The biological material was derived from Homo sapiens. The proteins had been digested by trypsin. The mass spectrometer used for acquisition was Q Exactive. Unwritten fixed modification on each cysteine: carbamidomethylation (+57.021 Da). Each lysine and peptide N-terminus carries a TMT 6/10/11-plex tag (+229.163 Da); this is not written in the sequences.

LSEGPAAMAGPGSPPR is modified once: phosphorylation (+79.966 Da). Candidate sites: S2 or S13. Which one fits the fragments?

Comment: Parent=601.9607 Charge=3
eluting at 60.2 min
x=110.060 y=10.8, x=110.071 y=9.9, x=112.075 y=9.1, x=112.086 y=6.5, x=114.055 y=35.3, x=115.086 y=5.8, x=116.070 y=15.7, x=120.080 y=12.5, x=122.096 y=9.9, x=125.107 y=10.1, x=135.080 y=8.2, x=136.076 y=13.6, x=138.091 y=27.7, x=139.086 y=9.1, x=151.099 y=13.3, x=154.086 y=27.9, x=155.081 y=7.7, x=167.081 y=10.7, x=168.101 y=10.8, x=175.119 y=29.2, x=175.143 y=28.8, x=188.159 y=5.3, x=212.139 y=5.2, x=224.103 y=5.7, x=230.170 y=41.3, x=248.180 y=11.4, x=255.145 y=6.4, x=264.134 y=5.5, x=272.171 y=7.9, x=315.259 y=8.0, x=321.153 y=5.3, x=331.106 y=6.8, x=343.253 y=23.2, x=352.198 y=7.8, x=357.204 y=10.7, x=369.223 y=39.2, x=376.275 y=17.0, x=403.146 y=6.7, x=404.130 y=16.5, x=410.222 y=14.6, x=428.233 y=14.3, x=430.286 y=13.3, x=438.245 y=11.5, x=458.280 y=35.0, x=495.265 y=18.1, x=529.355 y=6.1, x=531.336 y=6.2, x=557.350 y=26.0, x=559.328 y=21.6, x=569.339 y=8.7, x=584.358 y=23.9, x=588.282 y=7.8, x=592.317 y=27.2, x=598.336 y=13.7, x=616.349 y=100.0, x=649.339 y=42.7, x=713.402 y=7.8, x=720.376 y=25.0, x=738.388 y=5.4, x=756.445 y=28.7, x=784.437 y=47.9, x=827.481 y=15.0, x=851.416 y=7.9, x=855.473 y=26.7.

Take b4 at 616.349, b6 at 784.437 and b7 at 855.473: this evidence fits S13 and not S2. The modified residue is S13: LSEGPAAMAGPGS[Phospho]PPR.

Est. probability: 0.99
Fragment matches:
mz,ion
112.086,immonium R-17
155.081,internal GP
175.119,y1
230.170,whole tag
255.145,y2-17
272.171,y2
315.259,a1
343.253,b1
352.198,y3-17
369.223,y3
430.286,b2
438.245,y4-98
495.265,y5-98
531.336,a3
559.328,b3
592.317,y6-98
598.336,b4-18
616.349,b4
649.339,y7-98
713.402,b5
720.376,y8-98
756.445,a6
784.437,b6
827.481,a7
851.416,y9-98
855.473,b7